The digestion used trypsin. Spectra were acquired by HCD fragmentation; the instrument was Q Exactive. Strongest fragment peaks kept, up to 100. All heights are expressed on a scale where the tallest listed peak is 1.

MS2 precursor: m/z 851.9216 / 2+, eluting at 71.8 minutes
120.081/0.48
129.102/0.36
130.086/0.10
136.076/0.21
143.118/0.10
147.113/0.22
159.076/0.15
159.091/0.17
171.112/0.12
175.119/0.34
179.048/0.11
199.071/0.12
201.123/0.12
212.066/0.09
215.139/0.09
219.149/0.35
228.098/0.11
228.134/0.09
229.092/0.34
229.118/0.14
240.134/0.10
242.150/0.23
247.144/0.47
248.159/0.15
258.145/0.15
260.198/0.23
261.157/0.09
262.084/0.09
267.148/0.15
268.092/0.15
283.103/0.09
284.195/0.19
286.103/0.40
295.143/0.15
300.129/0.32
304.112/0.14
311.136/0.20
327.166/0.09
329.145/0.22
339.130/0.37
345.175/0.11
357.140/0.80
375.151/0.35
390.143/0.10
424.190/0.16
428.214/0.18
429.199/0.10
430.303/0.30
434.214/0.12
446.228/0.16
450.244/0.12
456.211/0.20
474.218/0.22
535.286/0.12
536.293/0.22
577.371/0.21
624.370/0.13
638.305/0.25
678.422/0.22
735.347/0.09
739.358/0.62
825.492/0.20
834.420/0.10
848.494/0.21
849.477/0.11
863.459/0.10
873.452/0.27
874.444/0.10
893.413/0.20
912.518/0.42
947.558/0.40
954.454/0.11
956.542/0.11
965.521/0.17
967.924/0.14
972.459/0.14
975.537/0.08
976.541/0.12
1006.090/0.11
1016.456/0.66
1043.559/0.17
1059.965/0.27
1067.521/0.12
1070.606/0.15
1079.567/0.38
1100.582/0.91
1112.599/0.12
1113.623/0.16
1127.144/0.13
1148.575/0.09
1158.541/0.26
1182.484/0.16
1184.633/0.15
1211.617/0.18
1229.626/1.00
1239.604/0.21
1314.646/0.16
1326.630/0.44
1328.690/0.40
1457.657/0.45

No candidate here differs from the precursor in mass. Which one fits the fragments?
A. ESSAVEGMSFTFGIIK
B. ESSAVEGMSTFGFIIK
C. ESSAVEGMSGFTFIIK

A, that is, ESSAVEGMSFTFGIIK.

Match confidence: firm, 99%
Peak assignments: imm(F) = 120.081; y1-H2O = 129.102; y1-NH3 = 130.086; y1 = 147.113; b2-H2O = 199.071; internal-SAV-H2O = 240.134; internal-SAV = 258.145; y2 = 260.198; internal-GII = 284.195; b3-H2O = 286.103; b3 = 304.112; internal-SSAV = 345.175; b4-H2O = 357.140; b4 = 375.151; y4 = 430.303; a5 = 446.228; b5-H2O = 456.211; b5 = 474.218; y5 = 577.371; y6 = 678.422; y7 = 825.492; y8 = 912.518; y9 = 1043.559; y10 = 1100.582; y11-H2O = 1211.617; y11 = 1229.626; y12 = 1328.690